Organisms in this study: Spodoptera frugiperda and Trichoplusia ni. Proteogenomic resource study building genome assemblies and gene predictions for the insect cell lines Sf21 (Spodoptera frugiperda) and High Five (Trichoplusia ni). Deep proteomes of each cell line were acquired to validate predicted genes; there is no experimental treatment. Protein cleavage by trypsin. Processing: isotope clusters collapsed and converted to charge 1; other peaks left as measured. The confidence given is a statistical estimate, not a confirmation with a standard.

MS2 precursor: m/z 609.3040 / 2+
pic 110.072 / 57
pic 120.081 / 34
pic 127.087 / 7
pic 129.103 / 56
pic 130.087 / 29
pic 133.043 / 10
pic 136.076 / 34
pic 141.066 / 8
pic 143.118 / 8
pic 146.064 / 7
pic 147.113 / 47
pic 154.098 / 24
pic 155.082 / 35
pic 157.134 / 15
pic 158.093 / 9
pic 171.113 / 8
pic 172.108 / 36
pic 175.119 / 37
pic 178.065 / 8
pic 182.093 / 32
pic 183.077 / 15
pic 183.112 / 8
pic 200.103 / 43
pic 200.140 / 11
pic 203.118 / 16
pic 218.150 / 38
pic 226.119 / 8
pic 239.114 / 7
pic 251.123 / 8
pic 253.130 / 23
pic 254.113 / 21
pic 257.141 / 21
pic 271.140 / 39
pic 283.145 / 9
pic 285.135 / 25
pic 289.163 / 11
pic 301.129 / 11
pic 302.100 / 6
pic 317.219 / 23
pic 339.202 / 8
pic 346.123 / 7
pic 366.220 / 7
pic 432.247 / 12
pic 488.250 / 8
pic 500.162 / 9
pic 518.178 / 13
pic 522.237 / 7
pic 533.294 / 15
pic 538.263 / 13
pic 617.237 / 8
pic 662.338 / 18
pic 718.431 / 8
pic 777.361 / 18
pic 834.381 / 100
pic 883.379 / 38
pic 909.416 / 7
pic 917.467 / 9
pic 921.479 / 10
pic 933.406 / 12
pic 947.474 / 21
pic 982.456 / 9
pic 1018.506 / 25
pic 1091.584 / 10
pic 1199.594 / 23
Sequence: QAALGDETDVAK (very high, 99%)
Calculated mass: 1216.5935 Da
Share of listed intensity explained: 57%
Bonds covered: 10 of 11
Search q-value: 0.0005
Peak annotations:
129.103: y1-H2O
130.087: y1-NH3
143.118: internal LG-CO
147.113: y1
171.113: internal LG
172.108: a2
182.093: b2-H2O
183.077: b2-NH3
200.103: b2
200.140: y2-H2O
218.150: y2
253.130: b3-H2O
254.113: b3-NH3
271.140: b3
302.100: internal GDE
317.219: y3
346.123: internal DET
432.247: y4
533.294: y5
538.263: b6-H2O
662.338: y6
777.361: y7
834.381: y8
883.379: b9-H2O
947.474: y9
982.456: b10-H2O
1018.506: y10